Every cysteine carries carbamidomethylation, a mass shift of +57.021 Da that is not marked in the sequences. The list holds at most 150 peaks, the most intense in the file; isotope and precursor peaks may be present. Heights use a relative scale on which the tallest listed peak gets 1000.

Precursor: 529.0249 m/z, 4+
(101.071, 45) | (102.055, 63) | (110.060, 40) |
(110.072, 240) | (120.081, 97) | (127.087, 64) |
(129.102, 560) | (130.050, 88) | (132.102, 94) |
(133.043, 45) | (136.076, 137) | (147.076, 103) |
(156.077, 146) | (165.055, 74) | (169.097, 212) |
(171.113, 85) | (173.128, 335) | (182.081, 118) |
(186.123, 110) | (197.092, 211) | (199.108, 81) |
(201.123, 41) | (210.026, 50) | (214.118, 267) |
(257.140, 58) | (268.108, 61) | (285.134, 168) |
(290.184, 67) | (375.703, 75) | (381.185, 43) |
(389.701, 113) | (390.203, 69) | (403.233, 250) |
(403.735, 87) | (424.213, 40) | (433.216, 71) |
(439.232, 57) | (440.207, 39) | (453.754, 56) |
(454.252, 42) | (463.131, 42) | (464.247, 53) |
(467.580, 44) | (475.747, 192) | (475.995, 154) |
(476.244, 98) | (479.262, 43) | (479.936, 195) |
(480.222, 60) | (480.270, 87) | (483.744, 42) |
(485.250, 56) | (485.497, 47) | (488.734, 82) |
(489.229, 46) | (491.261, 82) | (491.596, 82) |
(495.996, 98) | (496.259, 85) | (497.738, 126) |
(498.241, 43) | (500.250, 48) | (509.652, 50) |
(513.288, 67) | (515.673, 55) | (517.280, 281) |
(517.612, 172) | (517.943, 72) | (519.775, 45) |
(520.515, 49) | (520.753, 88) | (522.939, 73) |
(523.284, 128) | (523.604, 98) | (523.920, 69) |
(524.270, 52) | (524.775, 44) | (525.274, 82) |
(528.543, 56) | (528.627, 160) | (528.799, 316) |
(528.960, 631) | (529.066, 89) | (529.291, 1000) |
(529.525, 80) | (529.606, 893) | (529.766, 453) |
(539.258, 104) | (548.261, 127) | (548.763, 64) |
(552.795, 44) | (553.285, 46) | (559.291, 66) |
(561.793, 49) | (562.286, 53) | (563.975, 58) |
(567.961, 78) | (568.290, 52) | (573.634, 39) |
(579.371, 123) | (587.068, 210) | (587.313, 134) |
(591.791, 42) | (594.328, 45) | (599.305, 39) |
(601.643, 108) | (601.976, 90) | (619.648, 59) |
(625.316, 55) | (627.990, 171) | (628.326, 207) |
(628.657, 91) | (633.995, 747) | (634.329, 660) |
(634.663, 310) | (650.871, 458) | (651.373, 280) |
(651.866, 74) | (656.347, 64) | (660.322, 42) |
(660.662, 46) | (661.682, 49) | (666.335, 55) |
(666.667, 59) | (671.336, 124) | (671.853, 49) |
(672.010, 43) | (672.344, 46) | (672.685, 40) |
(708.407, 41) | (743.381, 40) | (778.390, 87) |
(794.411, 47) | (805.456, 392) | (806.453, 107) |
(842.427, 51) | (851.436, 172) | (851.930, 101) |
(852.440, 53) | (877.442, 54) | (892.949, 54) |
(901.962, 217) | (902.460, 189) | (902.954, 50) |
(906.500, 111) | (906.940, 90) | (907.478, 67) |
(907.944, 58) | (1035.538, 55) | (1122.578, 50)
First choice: VNPTNTRAHSETPEIRKY [99%]
Mods: none
Theoretical neutral mass: 2112.0712 Da
Matched intensity: 33%
Bonds covered: 12 of 17
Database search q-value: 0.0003
Protein match: Misshapen-like kinase 1 (MINK1, Q8N4C8)
Measured neutral mass: 2112.070 Da
Peptide ends: one end was not made by the enzyme
Residues the ladder does not order: T6-H9, I15-K17
Ion assignments: 102.055 [immonium E] | 110.072 [immonium H] | 136.076 [immonium Y] | 147.076 [y2-NH3++] | 182.081 [y1] | 186.123 [a2] | 197.092 [b2-NH3] | 214.118 [b2] | 290.184 [y4++] | 403.233 [y6++] | 403.735 [y6++ M+1] | 453.754 [y7++] | 454.252 [y7++ M+1] | 475.747 [y16++++] | 475.995 [y16++++ M+1] | 476.244 [y16++++ M+2] | 496.259 [b9++] | 553.285 [y9-NH3++] | 561.793 [y9++] | 567.961 [y14+++] | 568.290 [y14+++ M+1] | 601.643 [y15+++] | 601.976 [y15+++ M+1] | 633.995 [y16+++] | 634.329 [y16+++ M+1] | 634.663 [y16+++ M+2] | 672.010 [y17+++] | 672.344 [y17+++ M+1] | 672.685 [y17+++ M+2] | 708.407 [y5] | 794.411 [y13++] | 805.456 [y6] | 806.453 [y6 M+1] | 842.427 [y14-H2O++] | 851.436 [y14++] | 851.930 [y14++ M+1] | 892.949 [y15-H2O++] | 901.962 [y15++] | 902.460 [y15++ M+1] | 902.954 [y15++ M+2] | 906.500 [y7] | 1035.538 [y8] | 1122.578 [y9]

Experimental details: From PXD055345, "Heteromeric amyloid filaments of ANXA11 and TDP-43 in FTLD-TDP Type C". The analysed material came from Homo sapiens. Experimental condition: material: prefrontal cortex, sarkosyl-insoluble filament extract; clinical group: FTLD-TDP type C; extract: sarkosyl-insoluble, chymotrypsin digest; fraction: 3. Cleaved with chymotrypsin. The measurements used Q Exactive Plus as the mass spectrometer and HCD for fragmentation.